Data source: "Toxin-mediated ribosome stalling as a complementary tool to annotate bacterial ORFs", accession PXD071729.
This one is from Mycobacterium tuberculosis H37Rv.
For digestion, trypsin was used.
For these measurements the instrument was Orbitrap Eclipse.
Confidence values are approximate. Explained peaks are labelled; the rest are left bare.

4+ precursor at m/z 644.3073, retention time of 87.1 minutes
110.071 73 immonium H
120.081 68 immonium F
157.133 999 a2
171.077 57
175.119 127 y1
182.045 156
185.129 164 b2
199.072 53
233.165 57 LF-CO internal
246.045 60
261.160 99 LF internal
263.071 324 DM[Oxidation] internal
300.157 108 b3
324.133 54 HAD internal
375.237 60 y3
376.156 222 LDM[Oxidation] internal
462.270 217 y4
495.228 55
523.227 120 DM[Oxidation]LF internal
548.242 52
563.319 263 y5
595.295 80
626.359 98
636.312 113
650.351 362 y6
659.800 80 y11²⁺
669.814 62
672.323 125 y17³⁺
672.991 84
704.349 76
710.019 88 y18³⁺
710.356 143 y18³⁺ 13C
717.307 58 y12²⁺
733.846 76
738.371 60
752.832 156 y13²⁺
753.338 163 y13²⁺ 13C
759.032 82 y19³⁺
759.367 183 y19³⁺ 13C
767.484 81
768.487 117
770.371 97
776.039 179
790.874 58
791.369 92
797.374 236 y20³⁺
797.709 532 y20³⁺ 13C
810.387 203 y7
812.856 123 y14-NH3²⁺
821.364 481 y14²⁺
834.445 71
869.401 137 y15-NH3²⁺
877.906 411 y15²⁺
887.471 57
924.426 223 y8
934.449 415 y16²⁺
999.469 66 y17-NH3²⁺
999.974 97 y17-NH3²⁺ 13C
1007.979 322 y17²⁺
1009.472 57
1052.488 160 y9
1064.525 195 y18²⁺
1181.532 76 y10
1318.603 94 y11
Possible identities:
* ALDM[Oxidation]LFILHADHEQNC[Carbamidomethyl]STSTVR	99%
PTMs: oxidation on M4 and carbamidomethylation on C16
Elemental formula: C108H172N32O37S2
Monoisotopic mass: 2573.2003 Da
Precursor error: -0.1 ppm
Backbone bonds with an ion: 19 of 21
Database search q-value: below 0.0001
Protein match: Citrate synthase 1 (gltA2, P9WPD5)
Position in protein: 221-242
Organism: Mycobacterium tuberculosis
Precursor neutral mass: 2573.200 Da